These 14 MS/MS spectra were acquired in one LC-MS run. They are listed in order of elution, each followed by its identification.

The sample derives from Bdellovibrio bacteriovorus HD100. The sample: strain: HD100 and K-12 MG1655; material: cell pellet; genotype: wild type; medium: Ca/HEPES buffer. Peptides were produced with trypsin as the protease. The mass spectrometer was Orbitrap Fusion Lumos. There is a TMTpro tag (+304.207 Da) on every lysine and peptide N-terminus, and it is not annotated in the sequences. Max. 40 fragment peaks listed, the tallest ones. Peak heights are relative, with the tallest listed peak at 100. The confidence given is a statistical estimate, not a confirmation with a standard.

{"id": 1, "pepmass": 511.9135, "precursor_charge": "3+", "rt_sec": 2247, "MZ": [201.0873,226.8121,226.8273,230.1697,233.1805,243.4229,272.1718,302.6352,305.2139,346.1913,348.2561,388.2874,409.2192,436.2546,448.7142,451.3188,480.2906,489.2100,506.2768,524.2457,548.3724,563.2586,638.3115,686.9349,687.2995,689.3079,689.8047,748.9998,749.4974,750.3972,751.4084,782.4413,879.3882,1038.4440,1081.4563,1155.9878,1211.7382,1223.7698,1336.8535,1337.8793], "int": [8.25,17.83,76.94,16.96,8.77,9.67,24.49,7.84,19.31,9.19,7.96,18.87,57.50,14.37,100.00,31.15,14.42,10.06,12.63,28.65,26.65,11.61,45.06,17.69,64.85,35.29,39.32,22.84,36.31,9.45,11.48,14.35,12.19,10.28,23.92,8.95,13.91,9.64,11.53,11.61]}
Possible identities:
1. MSDSERDSFR - 90%
PTMs: only the fixed ones | Theoretical neutral mass: 1532.7214 Da | Error: -1.8 ppm | Bonds covered: 4 of 9 | Protein match: ABC-type antimicrobial peptide transporter, ATPase component (Bd1111, Q6MNW9)
Fragment assignments: {"y(3)+": 409.2192, "y(4)+": 524.2457, "y(7)++": 448.7142, "b(1)+": 436.2546, "b(3)+": 638.3115, "b(7)++": 563.2586, "y(7)-NH3+": 879.3882, "y(9)-NH3+": 1081.4563, "whole tag": 305.2139}

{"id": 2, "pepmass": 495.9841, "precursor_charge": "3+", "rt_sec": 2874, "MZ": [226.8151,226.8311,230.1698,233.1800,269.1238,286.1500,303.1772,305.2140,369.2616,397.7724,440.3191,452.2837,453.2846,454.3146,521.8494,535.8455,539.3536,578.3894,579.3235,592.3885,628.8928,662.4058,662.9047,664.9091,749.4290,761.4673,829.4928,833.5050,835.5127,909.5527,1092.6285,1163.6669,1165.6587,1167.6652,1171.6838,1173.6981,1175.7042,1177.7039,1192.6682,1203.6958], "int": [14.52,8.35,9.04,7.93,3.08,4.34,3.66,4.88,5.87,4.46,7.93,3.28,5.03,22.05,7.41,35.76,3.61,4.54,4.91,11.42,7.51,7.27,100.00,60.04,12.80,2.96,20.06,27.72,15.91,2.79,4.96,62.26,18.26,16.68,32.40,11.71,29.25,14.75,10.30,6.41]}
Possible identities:
1. KGIYIQR - 98%
PTMs: only the fixed ones | Theoretical neutral mass: 1484.9324 Da | Error: -1.3 ppm | Bonds covered: 5 of 6 | Protein match: DNA gyrase subunit B (gyrB, Q6MRR8)
Fragment assignments: {"y(2)+": 303.1772, "y(4)+": 579.3235, "y(6)+": 749.4290, "b(1)++": 369.2616, "b(2)++": 397.7724, "b(3)++": 454.3146, "b(4)++": 535.8455, "b(5)++": 592.3885, "y(2)-NH3+": 286.1500, "whole tag": 305.2140}

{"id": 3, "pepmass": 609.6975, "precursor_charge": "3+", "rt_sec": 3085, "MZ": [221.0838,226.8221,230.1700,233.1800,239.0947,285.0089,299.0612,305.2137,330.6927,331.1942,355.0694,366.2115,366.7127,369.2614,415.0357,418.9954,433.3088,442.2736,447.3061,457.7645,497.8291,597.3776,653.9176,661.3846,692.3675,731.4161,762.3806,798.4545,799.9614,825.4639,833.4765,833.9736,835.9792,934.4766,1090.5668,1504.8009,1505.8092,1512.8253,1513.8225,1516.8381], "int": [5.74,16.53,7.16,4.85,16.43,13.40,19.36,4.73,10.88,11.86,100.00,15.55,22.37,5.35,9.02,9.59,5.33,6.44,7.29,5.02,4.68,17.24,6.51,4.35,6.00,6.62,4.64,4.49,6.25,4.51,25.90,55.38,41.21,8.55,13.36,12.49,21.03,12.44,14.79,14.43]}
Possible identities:
1. KGVTAAGLQSMR - 90%
PTMs: only the fixed ones | Theoretical neutral mass: 1826.0693 Da | Error: +0.7 ppm | Bonds covered: 5 of 11 | Protein match: Pyrroline-5-carboxylate reductase (proC, Q6MQK1)
Fragment assignments: {"y(9)+": 934.4766, "y(11)+": 1090.5668, "b(1)++": 369.2614, "b(3)++": 447.3061, "b(4)++": 497.8291, "b(7)++": 597.3776, "b(8)++": 653.9176, "whole tag": 305.2137}

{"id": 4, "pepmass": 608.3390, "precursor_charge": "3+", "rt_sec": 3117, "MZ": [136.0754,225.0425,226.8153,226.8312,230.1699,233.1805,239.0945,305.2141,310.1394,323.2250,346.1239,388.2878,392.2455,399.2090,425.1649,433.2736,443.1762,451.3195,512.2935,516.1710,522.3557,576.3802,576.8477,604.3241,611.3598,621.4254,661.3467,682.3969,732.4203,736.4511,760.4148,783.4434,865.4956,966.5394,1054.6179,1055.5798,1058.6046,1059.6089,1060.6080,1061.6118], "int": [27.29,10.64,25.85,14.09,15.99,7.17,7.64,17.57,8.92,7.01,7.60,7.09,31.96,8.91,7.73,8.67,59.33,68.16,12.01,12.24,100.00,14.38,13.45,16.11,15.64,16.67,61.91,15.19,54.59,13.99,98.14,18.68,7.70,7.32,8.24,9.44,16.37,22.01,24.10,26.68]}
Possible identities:
1. SPDGVPTEDVAK - 99%
PTMs: only the fixed ones | Theoretical neutral mass: 1821.9969 Da | Error: -1.0 ppm | Bonds covered: 10 of 11 | Protein match: FMN oxidoreductase (Bd2664, Q6MJV4)
Fragment assignments: {"y(1)+": 451.3195, "y(2)+": 522.3557, "y(3)+": 621.4254, "y(4)+": 736.4511, "y(5)+": 865.4956, "y(6)+": 966.5394, "b(1)+": 392.2455, "b(3)+": 604.3241, "b(4)+": 661.3467, "b(5)+": 760.4148, "a(5)+": 732.4203, "internal-TED": 346.1239, "internal-PTED": 443.1762, "whole tag": 305.2141}

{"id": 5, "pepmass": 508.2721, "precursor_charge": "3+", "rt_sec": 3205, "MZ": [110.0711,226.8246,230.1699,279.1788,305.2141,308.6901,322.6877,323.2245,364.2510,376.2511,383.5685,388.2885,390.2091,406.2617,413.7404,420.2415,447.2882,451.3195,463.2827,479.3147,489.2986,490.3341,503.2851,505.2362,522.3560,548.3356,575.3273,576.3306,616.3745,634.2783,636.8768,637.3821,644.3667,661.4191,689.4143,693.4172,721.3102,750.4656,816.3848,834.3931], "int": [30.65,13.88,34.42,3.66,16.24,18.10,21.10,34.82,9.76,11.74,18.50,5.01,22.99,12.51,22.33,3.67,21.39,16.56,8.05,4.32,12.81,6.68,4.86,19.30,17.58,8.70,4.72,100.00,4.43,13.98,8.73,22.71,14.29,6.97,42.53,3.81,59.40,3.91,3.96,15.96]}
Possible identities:
1. AAEILSEDSQR - 99%
PTMs: only the fixed ones | Theoretical neutral mass: 1521.7959 Da | Error: -1.0 ppm | Bonds covered: 8 of 10 | Protein match: Uncharacterized protein (Bd2738, Q6MJN4)
Fragment assignments: {"y(3)+": 390.2091, "y(4)+": 505.2362, "y(5)+": 634.2783, "y(6)+": 721.3102, "y(7)+": 834.3931, "b(1)+": 376.2511, "b(2)+": 447.2882, "b(3)+": 576.3306, "b(4)+": 689.4143, "y(7)-H2O+": 816.3848, "a(3)+": 548.3356, "a(4)+": 661.4191, "whole tag": 305.2141}

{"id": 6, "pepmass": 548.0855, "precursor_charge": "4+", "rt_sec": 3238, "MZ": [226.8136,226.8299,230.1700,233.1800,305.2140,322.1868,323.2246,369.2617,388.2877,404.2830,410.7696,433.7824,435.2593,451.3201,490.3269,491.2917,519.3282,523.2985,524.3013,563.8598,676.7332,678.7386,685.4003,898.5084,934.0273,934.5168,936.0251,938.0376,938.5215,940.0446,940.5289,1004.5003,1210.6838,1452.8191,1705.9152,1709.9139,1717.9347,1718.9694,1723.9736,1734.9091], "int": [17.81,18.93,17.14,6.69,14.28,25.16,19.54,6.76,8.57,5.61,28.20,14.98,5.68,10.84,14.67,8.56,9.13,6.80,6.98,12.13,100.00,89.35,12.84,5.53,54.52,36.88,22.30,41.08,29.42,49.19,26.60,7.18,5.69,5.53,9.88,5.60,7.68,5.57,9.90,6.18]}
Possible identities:
1. KELFQDKNVR - 90%
PTMs: only the fixed ones | Theoretical neutral mass: 2188.3150 Da | Error: -0.9 ppm | Bonds covered: 5 of 9 | Protein match: ABC-type Dipeptide transport protein, periplasmic (dppA, Q6MQU9)
Fragment assignments: {"y(4)++": 410.7696, "y(7)+": 1210.6838, "y(9)+": 1452.8191, "b(1)++": 369.2617, "b(2)++": 433.7824, "b(3)++": 490.3269, "b(4)++": 563.8598, "b(6)++": 685.4003, "whole tag": 305.2140}

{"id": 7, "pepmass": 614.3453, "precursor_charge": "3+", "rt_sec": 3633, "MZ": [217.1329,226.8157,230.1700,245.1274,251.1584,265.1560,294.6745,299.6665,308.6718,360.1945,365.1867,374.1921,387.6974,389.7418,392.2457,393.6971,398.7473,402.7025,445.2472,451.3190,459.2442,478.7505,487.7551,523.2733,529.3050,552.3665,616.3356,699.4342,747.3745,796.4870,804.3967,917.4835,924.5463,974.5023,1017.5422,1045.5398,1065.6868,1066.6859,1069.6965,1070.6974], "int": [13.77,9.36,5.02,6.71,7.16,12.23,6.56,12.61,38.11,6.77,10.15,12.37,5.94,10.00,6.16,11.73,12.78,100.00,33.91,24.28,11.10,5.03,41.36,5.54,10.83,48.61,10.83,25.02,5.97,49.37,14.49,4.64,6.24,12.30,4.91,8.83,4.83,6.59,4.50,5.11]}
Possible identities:
1. SHSMGIGAPFTK - 99%
PTMs: only the fixed ones | Theoretical neutral mass: 1840.0162 Da | Error: -1.2 ppm | Bonds covered: 11 of 11 | Protein match: Histidine ammonia-lyase (hutH, Q6MJM1)
Fragment assignments: {"y(1)+": 451.3190, "y(2)+": 552.3665, "y(3)+": 699.4342, "y(4)+": 796.4870, "y(4)++": 398.7473, "y(6)+": 924.5463, "b(1)+": 392.2457, "b(2)+": 529.3050, "b(2)++": 265.1560, "b(3)+": 616.3356, "b(3)++": 308.6718, "b(4)+": 747.3745, "b(4)++": 374.1921, "b(5)+": 804.3967, "b(5)++": 402.7025, "b(6)+": 917.4835, "b(6)++": 459.2442, "b(7)+": 974.5023, "b(7)++": 487.7551, "b(8)+": 1045.5398, "b(8)++": 523.2733, "y(4)-H2O++": 389.7418, "b(3)-H2O++": 299.6665, "b(4)-H2O++": 365.1867, "b(5)-H2O++": 393.6971, "b(7)-H2O++": 478.7505, "a(8)+": 1017.5422, "internal-PF-CO": 217.1329, "internal-PF": 245.1274}

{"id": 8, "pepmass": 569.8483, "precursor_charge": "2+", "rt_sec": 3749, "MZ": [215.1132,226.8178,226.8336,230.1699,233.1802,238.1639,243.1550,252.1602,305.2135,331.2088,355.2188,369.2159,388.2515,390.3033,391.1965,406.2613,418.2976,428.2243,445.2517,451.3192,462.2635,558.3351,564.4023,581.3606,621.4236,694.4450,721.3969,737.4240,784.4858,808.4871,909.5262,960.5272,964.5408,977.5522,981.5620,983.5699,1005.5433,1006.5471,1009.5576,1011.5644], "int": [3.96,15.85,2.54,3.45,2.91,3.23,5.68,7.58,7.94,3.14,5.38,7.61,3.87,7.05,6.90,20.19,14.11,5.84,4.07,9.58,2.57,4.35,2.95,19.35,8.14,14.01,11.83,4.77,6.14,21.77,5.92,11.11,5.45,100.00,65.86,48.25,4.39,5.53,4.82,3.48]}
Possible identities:
1. IYLNVGR - 99%
PTMs: only the fixed ones | Theoretical neutral mass: 1137.6831 Da | Error: -0.9 ppm | Bonds covered: 4 of 6 | Protein match: Flagellar assembly protein T C-terminal domain-containing protein (Bd2076, Q6MLD6)
Fragment assignments: {"y(3)+": 331.2088, "y(4)+": 445.2517, "y(5)+": 558.3351, "y(6)+": 721.3969, "b(1)+": 418.2976, "b(2)+": 581.3606, "b(3)+": 694.4450, "b(4)+": 808.4871, "y(2)-NH3+": 215.1132, "y(4)-NH3+": 428.2243, "a(1)+": 390.3033, "internal-YLN": 391.1965, "whole tag": 305.2135}

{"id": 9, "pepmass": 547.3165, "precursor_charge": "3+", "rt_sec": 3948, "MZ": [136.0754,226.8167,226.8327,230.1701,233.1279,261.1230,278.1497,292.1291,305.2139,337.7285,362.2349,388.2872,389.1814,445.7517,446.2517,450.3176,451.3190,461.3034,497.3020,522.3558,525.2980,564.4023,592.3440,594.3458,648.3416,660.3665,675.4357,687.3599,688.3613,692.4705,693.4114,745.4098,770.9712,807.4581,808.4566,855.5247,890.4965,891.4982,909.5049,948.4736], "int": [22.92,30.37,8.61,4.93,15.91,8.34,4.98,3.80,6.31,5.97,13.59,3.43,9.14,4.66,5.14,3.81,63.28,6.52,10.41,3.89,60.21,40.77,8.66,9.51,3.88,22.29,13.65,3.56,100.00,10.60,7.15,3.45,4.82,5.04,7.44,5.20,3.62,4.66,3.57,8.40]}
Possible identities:
1. GYYPYQLK - 99%
PTMs: only the fixed ones | Theoretical neutral mass: 1638.9267 Da | Error: +0.6 ppm | Bonds covered: 7 of 7 | Protein match: HD-GYP domain-containing protein (Bd1822, Q6MM25)
Fragment assignments: {"y(1)+": 451.3190, "y(2)+": 564.4023, "y(4)+": 855.5247, "b(1)+": 362.2349, "b(2)+": 525.2980, "b(3)+": 688.3613, "b(5)+": 948.4736, "y(3)-NH3+": 675.4357, "a(2)+": 497.3020, "a(3)+": 660.3665, "internal-YP-CO": 233.1279, "internal-YP": 261.1230, "internal-YQ": 292.1291, "internal-PYQ": 389.1814, "Y immonium": 136.0754, "whole tag": 305.2139}

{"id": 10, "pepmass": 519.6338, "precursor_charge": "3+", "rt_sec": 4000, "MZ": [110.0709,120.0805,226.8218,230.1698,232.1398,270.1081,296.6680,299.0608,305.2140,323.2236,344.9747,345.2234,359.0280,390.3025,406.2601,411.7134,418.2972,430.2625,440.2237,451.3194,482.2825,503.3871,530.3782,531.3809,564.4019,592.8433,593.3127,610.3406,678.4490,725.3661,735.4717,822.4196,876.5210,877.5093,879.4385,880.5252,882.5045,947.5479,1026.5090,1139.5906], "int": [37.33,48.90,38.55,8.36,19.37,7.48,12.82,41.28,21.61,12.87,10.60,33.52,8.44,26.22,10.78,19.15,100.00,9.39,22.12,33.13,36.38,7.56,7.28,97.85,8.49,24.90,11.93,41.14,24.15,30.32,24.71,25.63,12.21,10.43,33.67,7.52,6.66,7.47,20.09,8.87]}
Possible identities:
1. ILFGPDQHLGR - 99%
PTMs: only the fixed ones | Theoretical neutral mass: 1555.8796 Da | Error: +0.0 ppm | Bonds covered: 9 of 10 | Protein match: Quinolinate synthase (nadA, Q6MH28)
Fragment assignments: {"y(2)+": 232.1398, "y(3)+": 345.2234, "y(4)+": 482.2825, "y(5)+": 610.3406, "y(6)+": 725.3661, "y(7)+": 822.4196, "y(7)++": 411.7134, "y(8)+": 879.4385, "y(8)++": 440.2237, "y(9)+": 1026.5090, "y(10)+": 1139.5906, "b(1)+": 418.2972, "b(2)+": 531.3809, "b(3)+": 678.4490, "b(4)+": 735.4717, "b(6)+": 947.5479, "y(5)-NH3+": 593.3127, "a(1)+": 390.3025, "a(2)+": 503.3871, "internal-GPD": 270.1081, "H immonium": 110.0709, "F immonium": 120.0805, "whole tag": 305.2140}

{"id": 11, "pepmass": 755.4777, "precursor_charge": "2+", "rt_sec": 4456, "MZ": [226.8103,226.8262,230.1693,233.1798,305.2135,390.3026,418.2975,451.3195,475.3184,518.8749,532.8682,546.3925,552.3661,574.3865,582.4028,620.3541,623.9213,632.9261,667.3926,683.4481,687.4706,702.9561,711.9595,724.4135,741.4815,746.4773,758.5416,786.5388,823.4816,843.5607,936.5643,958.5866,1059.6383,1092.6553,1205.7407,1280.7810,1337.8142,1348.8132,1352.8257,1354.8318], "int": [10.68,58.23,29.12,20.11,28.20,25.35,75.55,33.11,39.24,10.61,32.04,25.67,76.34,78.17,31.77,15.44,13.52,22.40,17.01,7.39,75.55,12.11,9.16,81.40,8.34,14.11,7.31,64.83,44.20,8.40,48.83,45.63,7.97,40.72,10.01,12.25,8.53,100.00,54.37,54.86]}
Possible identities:
1. LGVLVGDTK - 99%
PTMs: only the fixed ones | Theoretical neutral mass: 1508.9423 Da | Error: -1.0 ppm | Bonds covered: 8 of 8 | Protein match: Putative dehydrogenase (Bd3161, Q6MIJ5)
Fragment assignments: {"y(1)+": 451.3195, "y(2)+": 552.3661, "y(3)+": 667.3926, "y(4)+": 724.4135, "y(5)+": 823.4816, "y(6)+": 936.5643, "y(8)+": 1092.6553, "b(1)+": 418.2975, "b(2)+": 475.3184, "b(3)+": 574.3865, "b(4)+": 687.4706, "b(5)+": 786.5388, "b(6)+": 843.5607, "b(7)+": 958.5866, "b(8)+": 1059.6383, "a(1)+": 390.3026, "a(3)+": 546.3925, "a(5)+": 758.5416, "prec-H2O++": 746.4773, "whole tag": 305.2135}

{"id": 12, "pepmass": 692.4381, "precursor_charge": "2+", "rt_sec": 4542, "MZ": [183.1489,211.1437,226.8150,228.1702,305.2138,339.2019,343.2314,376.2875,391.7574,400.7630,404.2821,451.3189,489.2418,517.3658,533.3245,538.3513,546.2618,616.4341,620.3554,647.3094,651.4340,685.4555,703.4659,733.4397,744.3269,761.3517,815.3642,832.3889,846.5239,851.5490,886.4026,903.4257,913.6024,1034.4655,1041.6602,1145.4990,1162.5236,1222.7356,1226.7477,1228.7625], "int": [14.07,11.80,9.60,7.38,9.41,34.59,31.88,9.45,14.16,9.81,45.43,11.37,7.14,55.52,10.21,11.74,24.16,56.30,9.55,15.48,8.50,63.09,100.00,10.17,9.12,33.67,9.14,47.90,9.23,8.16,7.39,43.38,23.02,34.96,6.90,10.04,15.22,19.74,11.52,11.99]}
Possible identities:
1. LDSILSK - 85%
PTMs: only the fixed ones | Theoretical neutral mass: 1382.8630 Da | Error: -1.0 ppm | Bonds covered: 5 of 6
Fragment assignments: {"y(1)+": 451.3189, "y(2)+": 538.3513, "y(3)+": 651.4340, "y(5)+": 851.5490, "b(2)+": 533.3245, "b(3)+": 620.3554, "b(4)+": 733.4397, "b(5)+": 846.5239, "whole tag": 305.2138}
Apparently also in the isolation window: VIVSPLQMAANTGGQER, 3+, precursor 692.38. Ions: y(4)+ 489.2418, b(2)+ 517.3658, y(5)+ 546.2618, b(3)+ 616.4341, y(6)+ 647.3094, b(4)+ 703.4659, y(7)+ 761.3517, y(8)+ 832.3889, y(9)+ 903.4257, b(6)+ 913.6024, y(10)+ 1034.4655, b(7)+ 1041.6602, y(11)+ 1162.5236

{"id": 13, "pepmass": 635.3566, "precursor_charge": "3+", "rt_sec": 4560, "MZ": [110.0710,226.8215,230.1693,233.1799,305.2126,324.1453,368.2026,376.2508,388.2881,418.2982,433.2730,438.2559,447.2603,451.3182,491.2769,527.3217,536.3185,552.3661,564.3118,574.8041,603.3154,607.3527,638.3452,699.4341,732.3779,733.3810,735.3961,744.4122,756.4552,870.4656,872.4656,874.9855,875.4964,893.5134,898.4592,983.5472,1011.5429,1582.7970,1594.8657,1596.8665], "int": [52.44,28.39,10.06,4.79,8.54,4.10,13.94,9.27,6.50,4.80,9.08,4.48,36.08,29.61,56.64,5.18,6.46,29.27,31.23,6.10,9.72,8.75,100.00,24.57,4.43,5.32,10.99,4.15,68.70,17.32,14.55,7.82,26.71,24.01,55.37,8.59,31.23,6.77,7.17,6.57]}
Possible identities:
1. ADFPYLHGFTK - 99%
PTMs: only the fixed ones | Theoretical neutral mass: 1903.0489 Da | Error: -0.5 ppm | Bonds covered: 10 of 10 | Protein match: Methyltransferase (Bd1029, Q6MP37)
Fragment assignments: {"y(1)+": 451.3182, "y(2)+": 552.3661, "y(3)+": 699.4341, "y(4)+": 756.4552, "y(5)+": 893.5134, "y(5)++": 447.2603, "b(1)+": 376.2508, "b(2)+": 491.2769, "b(3)+": 638.3452, "b(4)+": 735.3961, "b(5)+": 898.4592, "b(6)+": 1011.5429, "b(7)++": 574.8041, "b(8)++": 603.3154, "y(5)-H2O+": 875.4964, "y(5)-H2O++": 438.2559, "a(5)+": 870.4656, "a(6)+": 983.5472, "H immonium": 110.0710, "whole tag": 305.2126}

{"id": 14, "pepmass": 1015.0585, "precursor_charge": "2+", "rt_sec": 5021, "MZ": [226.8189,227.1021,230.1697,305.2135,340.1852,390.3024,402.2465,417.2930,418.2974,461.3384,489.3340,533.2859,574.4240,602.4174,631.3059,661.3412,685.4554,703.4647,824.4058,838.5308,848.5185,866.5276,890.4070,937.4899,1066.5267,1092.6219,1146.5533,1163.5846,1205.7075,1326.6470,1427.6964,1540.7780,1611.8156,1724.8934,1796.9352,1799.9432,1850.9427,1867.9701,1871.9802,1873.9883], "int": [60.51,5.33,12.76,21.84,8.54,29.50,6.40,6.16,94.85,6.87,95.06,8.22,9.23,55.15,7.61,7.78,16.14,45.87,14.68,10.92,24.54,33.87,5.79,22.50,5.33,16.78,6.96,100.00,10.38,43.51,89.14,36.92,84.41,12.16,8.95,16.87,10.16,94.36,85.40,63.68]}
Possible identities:
1. LAITYPEIYQMQVR - 99%
PTMs: only the fixed ones | Theoretical neutral mass: 2028.1039 Da | Error: -0.7 ppm | Bonds covered: 11 of 13 | Protein match: Pyruvate, phosphate dikinase (ppdK, Q6MNT6)
Fragment assignments: {"y(3)+": 402.2465, "y(4)+": 533.2859, "y(5)+": 661.3412, "y(6)+": 824.4058, "y(7)+": 937.4899, "y(8)+": 1066.5267, "y(9)+": 1163.5846, "y(10)+": 1326.6470, "y(11)+": 1427.6964, "y(12)+": 1540.7780, "y(13)+": 1611.8156, "b(1)+": 418.2974, "b(2)+": 489.3340, "b(3)+": 602.4174, "b(4)+": 703.4647, "b(5)+": 866.5276, "b(7)+": 1092.6219, "b(8)+": 1205.7075, "y(9)-NH3+": 1146.5533, "b(4)-H2O+": 685.4554, "b(5)-H2O+": 848.5185, "a(1)+": 390.3024, "a(2)+": 461.3384, "a(3)+": 574.4240, "a(5)+": 838.5308, "internal-PE": 227.1021, "internal-PEI": 340.1852, "internal-PEIYQ": 631.3059, "whole tag": 305.2135}